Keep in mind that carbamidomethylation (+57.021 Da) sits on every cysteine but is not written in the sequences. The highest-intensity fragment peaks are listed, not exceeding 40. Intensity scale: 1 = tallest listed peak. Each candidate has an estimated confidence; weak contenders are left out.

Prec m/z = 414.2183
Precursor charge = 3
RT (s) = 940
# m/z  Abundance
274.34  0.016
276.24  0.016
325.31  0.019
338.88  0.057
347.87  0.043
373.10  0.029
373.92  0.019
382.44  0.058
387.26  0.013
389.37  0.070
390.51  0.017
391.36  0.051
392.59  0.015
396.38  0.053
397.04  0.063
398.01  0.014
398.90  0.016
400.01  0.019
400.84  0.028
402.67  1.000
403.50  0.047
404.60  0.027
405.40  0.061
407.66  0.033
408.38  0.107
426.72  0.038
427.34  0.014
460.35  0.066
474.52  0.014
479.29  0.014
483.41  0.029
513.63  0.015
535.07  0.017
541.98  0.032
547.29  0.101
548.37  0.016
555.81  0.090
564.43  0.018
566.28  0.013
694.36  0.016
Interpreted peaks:
| m/z | ion |
|---|---|
| 389.37 | y3 +LTR |
| 460.35 | y4 +A |
| 547.29 | y5 +S |
| 347.87 | b6^2+ |
| 391.36 | b7^2+ +S |
| 426.72 | b8^2+ +A |
| 483.41 | b9^2+ +L |
| 408.38 | prec-H2O^3+ |
| 390.51 | y3 isotope |
| 548.37 | y5 isotope |
Best match: NHLNSQSALTR
Estimated probability: 99%
PTMs: none
Molecular formula: C50H85N19O18
Precursor error: +0.9 ppm
Share of listed intensity explained: 23%
Bonds covered: 4 of 10
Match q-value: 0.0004
Neutral mass: 1239.633 Da
Order taken from the database: N1-Q6, T10-R11

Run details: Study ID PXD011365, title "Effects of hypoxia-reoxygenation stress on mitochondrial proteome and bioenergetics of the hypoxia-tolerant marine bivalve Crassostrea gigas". Sampled organism(s): Magallana gigas. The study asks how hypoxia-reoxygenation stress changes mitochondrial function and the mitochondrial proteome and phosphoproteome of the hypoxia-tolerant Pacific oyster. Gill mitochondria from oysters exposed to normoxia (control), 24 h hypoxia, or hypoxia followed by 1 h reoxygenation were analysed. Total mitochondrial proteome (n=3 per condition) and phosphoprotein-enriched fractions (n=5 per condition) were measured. The proteins underwent trypsin digestion. MS/MS fragmentation: CID. Expect fragment mass errors of up to 0.5 m/z.